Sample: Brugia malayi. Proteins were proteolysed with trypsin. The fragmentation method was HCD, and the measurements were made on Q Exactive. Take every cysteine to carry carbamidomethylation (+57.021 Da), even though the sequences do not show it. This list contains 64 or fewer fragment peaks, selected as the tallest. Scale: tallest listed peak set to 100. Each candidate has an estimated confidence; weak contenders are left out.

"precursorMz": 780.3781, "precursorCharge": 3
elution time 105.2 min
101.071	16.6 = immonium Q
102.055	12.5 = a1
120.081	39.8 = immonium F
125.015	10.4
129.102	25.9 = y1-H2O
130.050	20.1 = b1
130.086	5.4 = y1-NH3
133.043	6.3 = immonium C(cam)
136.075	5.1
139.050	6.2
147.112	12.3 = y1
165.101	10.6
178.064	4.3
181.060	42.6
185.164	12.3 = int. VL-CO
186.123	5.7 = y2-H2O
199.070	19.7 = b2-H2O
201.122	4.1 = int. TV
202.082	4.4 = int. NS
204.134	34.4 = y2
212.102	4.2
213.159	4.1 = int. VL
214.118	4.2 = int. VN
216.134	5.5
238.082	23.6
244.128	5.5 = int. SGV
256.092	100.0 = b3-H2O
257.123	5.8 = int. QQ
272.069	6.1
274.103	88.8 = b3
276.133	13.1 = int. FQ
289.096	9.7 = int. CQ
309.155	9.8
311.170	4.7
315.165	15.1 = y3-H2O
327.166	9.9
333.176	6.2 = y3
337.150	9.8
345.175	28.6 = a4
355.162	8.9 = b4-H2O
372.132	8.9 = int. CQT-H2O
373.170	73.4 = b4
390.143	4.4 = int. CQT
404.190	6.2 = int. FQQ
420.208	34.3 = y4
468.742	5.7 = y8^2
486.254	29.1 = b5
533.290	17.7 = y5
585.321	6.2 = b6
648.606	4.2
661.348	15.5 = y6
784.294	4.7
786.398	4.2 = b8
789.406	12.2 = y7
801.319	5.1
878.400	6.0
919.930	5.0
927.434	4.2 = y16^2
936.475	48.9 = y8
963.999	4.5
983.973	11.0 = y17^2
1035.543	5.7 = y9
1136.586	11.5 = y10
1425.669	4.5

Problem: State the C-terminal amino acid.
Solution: That is lysine (K).

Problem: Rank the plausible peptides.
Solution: {"(+42.01)-SSGVLVNSECQTVFQQLSEGK": 0.99}